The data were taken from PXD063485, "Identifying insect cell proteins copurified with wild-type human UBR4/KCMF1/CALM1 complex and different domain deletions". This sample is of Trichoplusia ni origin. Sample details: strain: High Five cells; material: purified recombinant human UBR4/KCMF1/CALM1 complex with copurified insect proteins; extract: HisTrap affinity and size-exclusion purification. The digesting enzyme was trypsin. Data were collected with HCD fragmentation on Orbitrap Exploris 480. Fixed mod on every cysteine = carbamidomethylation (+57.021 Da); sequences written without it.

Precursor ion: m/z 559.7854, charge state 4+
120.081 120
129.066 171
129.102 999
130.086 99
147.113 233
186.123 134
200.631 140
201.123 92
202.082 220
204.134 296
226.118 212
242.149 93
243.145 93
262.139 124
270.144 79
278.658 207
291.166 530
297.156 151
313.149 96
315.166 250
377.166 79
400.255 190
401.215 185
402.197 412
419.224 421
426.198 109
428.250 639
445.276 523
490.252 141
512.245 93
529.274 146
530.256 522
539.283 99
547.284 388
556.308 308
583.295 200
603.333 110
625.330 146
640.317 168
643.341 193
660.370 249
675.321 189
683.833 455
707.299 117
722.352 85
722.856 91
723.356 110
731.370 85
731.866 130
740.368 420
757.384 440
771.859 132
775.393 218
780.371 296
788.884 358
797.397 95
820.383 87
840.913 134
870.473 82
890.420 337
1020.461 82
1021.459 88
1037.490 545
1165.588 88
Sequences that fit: {"KGEIQSNLSNKFDDLQQSGK": "firm"}
Mods: none; Chemical formula: C94H154N28O35; Calculated mass: 2235.1131 Da; Precursor error: -0.3 ppm; Explained intensity: 85%; Cleavages seen: 18 of 19; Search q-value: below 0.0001; Protein: Ankyrin-1-like isoform X1 (LOC113497879, A0A7E5VYS0); Location: 2356-2375; Measured neutral mass: 2235.112 Da; Order not fixed by the main ion series: K1-G2
Peak annotations:
120.08 imm. F
129.10 y1-H2O
130.09 y1-NH3
147.11 y1
186.12 b2
201.12 int(LS)
202.08 int(SN)
204.13 y2
242.15 int(IQ)
243.15 int(NK)
270.14 b5-NH3(2+)
278.66 b5(2+)
291.17 y3
297.16 b3-H2O
315.17 b3
400.26 a4
401.22 y4-H2O
402.20 y4-NH3
419.22 y4
428.25 b4
529.27 y5-H2O
530.26 y5-NH3
539.28 b5-NH3
547.28 y5
556.31 b5
583.30 y10(2+)
625.33 b6-H2O
640.32 y11(2+)
643.34 b6
660.37 y6
675.32 y12-NH3(2+)
683.83 y12(2+)
722.86 b13-NH3(2+)
723.36 b13-NH3(2+) iso1
731.37 b13(2+)
731.87 y13-NH3(2+)
740.37 y13(2+)
757.38 b7
775.39 y7
780.37 b14-NH3(2+)
788.88 b14(2+)
797.40 y14(2+)
840.91 y15(2+)
870.47 b8
890.42 y8
1020.46 y9-NH3
1021.46 y9-NH3 iso1
1037.49 y9
1165.59 y10